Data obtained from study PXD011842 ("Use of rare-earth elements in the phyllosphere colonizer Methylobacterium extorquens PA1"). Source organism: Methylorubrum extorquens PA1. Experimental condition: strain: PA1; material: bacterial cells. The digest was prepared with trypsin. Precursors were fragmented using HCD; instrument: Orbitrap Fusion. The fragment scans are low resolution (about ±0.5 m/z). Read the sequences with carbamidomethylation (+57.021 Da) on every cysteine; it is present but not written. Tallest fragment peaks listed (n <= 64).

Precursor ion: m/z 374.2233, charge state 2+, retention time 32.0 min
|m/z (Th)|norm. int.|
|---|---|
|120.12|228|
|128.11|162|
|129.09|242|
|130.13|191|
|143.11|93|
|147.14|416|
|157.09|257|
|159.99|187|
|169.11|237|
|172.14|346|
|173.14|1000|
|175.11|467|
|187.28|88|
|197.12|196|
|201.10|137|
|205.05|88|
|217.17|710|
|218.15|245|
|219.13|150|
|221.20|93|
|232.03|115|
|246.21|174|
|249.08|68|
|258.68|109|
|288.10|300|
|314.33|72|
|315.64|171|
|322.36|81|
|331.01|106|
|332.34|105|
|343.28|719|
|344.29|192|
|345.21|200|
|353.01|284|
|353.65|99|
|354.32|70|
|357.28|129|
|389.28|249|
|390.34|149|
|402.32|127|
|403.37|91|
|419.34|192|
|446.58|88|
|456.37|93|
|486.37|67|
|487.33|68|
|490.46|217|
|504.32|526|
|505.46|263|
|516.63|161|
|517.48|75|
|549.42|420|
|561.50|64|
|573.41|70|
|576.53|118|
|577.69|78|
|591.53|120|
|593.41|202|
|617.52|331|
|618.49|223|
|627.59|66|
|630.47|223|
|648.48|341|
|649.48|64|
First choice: VGTFPVK
How sure: secure, 99%
Could also be: n/a
Modifications: none; Monoisotopic mass: 746.4327 Da; Intensity explained: 21%; Bond coverage: 6 of 6; Precursor neutral mass: 746.432 Da
Annotated peaks: 120.12: immonium F, 129.09: a2 or y1-H2O, 147.14: y1, 157.09: b2, 246.21: y2, 343.28: y3, 490.46: y4, 591.53: y5, 648.48: y6, 649.48: y6 isotope